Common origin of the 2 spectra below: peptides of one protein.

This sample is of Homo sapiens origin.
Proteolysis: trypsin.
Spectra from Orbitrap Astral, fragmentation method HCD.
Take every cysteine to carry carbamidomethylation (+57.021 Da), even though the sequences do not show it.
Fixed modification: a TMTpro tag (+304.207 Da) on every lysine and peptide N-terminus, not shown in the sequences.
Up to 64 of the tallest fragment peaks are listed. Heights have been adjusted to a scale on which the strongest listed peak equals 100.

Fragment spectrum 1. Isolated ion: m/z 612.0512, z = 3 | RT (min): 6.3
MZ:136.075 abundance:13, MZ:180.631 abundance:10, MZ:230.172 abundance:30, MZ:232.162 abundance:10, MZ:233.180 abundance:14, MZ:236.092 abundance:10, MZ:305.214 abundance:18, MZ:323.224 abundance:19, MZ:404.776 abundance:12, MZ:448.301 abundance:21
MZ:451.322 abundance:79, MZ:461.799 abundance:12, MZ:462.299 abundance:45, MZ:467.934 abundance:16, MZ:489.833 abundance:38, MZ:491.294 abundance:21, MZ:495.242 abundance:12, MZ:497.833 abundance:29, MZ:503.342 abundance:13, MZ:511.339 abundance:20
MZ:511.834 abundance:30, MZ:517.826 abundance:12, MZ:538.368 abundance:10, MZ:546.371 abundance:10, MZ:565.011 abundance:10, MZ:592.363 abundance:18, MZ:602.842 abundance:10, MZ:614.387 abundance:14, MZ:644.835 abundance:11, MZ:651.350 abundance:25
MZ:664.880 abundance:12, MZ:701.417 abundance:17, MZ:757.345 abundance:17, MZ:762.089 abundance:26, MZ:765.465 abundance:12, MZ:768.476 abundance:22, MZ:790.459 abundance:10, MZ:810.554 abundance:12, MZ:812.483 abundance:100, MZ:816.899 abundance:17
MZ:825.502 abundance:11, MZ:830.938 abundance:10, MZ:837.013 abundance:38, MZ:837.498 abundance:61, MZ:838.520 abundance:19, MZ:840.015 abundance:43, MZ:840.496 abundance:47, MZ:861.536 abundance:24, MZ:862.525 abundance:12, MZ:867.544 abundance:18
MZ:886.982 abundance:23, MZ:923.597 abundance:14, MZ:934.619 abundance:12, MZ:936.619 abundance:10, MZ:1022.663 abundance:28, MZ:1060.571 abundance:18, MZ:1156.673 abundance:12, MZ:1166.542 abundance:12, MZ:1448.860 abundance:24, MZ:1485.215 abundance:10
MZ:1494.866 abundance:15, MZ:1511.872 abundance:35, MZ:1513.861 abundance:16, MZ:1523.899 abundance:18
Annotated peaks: y(1) = 451.322, y(2) = 614.387, y(4) = 812.483, b(1) = 491.294, b(2) = 923.597, b(2)++ = 462.299, b(3) = 1022.663, b(3)++ = 511.834, Y immonium = 136.075, cleaved tag = 305.214
Top hit: WKVPTYK
Conf.: fairly confident, 90%

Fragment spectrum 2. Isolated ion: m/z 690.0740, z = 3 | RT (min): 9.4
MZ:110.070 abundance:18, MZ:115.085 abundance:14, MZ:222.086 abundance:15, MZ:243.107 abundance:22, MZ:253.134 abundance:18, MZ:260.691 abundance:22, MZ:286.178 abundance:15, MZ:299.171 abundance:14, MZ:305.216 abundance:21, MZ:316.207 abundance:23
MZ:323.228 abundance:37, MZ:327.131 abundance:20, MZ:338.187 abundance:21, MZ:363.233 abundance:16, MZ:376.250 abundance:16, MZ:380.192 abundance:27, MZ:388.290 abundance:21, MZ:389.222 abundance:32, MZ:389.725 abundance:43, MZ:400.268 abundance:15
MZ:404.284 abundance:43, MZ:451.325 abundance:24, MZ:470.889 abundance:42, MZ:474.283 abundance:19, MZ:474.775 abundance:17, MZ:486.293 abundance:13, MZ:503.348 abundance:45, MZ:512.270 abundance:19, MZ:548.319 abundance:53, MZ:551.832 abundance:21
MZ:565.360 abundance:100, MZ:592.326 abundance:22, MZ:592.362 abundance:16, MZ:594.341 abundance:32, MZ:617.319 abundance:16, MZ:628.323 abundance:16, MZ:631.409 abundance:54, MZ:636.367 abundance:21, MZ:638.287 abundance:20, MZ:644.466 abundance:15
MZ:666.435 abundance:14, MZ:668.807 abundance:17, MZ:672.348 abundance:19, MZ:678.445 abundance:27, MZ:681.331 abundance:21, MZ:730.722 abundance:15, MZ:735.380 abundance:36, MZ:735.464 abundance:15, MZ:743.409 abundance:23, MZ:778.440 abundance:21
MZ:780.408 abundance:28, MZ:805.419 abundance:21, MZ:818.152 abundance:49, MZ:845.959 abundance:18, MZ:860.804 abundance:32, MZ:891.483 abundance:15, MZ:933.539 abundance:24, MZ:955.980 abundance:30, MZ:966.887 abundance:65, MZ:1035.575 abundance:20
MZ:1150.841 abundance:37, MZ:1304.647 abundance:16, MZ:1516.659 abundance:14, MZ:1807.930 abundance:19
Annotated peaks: y(1) = 451.325, y(2) = 565.360, y(3) = 678.445, b(1) = 404.284, b(2) = 503.348, b(3) = 631.409, b(4) = 778.440, b(7) = 1035.575, y(8)-H2O++ = 551.832, internal GGQ = 243.107, internal GQI = 299.171, cleaved tag = 305.216
Top hit: VVQM[Oxidation]LGSLGGQINK
Conf.: confident, 99%

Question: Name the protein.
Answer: DNA-dependent protein kinase catalytic subunit (PRKDC, P78527).